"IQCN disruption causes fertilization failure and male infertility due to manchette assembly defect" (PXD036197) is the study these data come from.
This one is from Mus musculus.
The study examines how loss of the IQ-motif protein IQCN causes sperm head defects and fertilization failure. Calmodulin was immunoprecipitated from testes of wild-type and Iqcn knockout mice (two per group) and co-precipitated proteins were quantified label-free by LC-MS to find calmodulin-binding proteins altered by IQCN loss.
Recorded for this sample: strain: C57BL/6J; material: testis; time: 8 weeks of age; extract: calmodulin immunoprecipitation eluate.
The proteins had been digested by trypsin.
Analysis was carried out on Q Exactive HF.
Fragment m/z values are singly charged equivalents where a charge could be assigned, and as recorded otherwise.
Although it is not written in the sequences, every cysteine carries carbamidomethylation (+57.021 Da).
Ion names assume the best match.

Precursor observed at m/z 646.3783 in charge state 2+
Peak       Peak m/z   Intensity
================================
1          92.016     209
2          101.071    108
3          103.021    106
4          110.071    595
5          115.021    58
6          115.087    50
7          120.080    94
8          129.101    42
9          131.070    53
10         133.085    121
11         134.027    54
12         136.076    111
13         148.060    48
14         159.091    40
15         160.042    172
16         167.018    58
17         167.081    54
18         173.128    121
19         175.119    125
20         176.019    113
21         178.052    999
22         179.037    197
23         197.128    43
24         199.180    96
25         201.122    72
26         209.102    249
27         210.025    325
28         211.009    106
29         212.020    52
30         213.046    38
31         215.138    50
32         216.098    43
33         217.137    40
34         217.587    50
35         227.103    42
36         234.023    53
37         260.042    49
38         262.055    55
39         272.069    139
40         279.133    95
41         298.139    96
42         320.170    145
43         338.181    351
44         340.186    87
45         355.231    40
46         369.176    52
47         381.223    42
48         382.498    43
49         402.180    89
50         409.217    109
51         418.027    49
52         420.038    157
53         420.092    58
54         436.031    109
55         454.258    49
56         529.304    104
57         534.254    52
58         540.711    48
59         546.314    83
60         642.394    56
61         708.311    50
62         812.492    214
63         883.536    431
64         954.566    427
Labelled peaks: {"175.119": "y_1", "529.304": "y_5", "642.394": "y_6", "812.492": "y_8", "883.536": "y_9", "954.566": "y_10", "546.314": "y_11^2", "201.122": "b_2", "338.181": "b_3", "409.217": "b_4", "320.170": "b_3-18", "173.128": "a_2", "381.223": "a_4", "355.231": "internal-AGLL", "110.071": "imm. H"}
Match: SLHAAGLLGPSLR
Confidence: almost certain, 99%
Not ruled out: none found
Mods: none | Calculated monoisotopic mass: 1290.7408 Da | Error: +0.9 ppm | Share of listed intensity explained: 36% | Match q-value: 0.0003 | Protein: Espin (Espn, Q9ET47) | Species: Mus musculus | Precursor neutral mass: 1290.742 Da